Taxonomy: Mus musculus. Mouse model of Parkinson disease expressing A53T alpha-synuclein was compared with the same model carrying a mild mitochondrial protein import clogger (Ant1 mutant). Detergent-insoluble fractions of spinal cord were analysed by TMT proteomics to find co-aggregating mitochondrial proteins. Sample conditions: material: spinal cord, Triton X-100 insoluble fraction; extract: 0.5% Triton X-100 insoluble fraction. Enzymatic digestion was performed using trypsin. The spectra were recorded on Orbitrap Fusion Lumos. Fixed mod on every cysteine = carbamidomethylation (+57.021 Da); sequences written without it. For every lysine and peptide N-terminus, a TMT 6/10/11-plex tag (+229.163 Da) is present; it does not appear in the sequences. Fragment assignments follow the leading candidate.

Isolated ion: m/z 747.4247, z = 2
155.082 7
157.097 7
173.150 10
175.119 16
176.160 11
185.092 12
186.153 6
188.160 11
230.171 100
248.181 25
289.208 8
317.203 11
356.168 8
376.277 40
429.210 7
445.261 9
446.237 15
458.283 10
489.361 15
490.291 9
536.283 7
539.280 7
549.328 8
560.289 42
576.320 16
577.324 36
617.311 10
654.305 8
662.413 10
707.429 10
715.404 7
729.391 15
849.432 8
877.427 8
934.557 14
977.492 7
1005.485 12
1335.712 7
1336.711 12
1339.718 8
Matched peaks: cleaved tag = 230.171, a1 = 289.208, b1 = 317.203, y1 = 376.277, b2 = 445.261, y2 = 489.361, b3 = 560.289, b4 = 617.311, a6 = 849.432, b6 = 877.427, y6 = 934.557, a7 = 977.492, b7 = 1005.485
Best match: SQDGPYQIK, probability 99%
Modified residues: only the fixed ones
Molecular formula: C61[13C]8H110N14[15N]2O20
Precursor error: +3.8 ppm
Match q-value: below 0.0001
Taxon: Mus musculus
Neutral mass: 1492.835 Da